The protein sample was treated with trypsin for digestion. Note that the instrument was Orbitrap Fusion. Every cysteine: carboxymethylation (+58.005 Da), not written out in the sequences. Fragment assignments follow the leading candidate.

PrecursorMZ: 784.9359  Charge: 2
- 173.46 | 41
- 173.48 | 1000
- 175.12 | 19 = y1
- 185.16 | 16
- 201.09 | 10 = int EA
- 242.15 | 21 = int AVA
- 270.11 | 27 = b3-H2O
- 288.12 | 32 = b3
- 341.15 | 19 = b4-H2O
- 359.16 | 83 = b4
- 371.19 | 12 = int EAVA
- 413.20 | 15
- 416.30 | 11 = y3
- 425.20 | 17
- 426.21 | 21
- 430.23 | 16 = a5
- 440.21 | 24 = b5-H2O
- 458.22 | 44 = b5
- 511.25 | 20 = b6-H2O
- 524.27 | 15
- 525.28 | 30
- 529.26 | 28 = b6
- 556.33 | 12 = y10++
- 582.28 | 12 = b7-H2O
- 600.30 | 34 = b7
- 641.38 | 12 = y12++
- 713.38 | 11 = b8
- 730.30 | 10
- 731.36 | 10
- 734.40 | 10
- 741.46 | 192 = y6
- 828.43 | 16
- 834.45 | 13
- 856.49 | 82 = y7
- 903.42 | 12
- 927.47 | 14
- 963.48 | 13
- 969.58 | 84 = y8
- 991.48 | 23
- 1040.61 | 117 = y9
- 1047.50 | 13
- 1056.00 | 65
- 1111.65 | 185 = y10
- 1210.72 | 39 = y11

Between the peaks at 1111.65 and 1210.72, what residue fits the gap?
Peak-to-peak difference 99.07; matches valine (V), residue mass 99.07.

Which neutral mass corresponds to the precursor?
1567.857 Da, i.e. (m/z − 1.00728) × 2.

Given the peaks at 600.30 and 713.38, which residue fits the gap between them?
The gap equals 113.08 and corresponds to leucine or isoleucine (L/I), which has a residue mass of 113.08.

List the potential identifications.
1) ASEAVAALDPLDLKR: confident

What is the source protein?
Myomesin 2 (MYOM2, A0A8D1E6J6), residues 493 to 507; it is shared, with other genes numbering 1.

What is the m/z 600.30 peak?
At m/z 600.30 the ion is b7, which denotes the first 7 residues (ASEAVAA), charge 1+.

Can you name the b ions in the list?
b3, b4, b5, b6, b7 and b8.

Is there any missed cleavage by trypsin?
The peptide has 1, after K14.